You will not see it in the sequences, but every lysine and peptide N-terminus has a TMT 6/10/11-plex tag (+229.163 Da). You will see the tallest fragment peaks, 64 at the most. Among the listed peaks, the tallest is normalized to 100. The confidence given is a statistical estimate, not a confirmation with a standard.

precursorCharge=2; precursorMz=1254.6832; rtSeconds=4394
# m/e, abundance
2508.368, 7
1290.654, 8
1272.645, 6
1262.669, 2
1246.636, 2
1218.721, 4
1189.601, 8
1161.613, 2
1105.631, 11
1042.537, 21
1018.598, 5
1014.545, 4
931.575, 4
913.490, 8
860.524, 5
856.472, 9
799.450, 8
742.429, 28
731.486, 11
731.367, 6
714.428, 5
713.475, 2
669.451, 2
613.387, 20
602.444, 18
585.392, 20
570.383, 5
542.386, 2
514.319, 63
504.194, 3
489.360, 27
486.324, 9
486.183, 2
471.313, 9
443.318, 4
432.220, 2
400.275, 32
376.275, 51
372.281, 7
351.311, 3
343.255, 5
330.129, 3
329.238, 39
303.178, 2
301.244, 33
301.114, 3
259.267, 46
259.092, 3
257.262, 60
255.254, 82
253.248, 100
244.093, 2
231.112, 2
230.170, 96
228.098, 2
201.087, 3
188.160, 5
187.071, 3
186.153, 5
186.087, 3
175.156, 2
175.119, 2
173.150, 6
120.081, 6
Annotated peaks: 376.275 = y1 +K, 489.360 = y2 +I, 602.444 = y3 +I, 731.486 = y4 +E, 860.524 = y5 +E, 931.575 = y6 +A, 1018.598 = y7 +S, 1105.631 = y8 +S, 1218.721 = y9 +I, 329.238 = b1 +V, 400.275 = b2 +A, 514.319 = b3 +N, 613.387 = b4 +V, 742.429 = b5 +E, 799.450 = b6 +G, 856.472 = b7 +G, 913.490 = b8 +G, 1042.537 = b9 +E, 1189.601 = b10 +F, 1290.654 = b11 +T, 713.475 = y4-H2O, 1272.645 = b11-H2O, 301.244 = a1, 372.281 = a2, 486.324 = a3, 585.392 = a4, 1014.545 = a9, 1161.613 = a10, 2508.368 = p, 186.087 = internal AN, 187.071 = internal EG, 201.087 = internal AE, 244.093 = internal EGG, 259.092 = internal EE, 301.114 = internal EGGG, 330.129 = internal AEE, 120.081 = imm. F, 230.170 = intact tag
Top hit: VANVEGGGEFTISSAEEIIK - near certain
Modifications: only the fixed ones
Molecular formula: C105[13C]8H184N24[15N]2O37
Protein match: Glutaredoxin-dependent peroxiredoxin (KIW84_011122, A0A9D4YLS3)
Position in protein: 141-160
Organism: Pisum sativum
Precursor neutral mass: 2507.352 Da

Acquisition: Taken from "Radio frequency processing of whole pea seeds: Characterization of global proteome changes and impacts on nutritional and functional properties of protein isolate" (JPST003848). In terms of species, the sample is from Lathyrus oleraceus subsp. oleraceus. Recorded for this sample: material: seed protein isolate. Peptides were generated by digestion with trypsin. The experiment used Q Exactive as its mass spectrometer.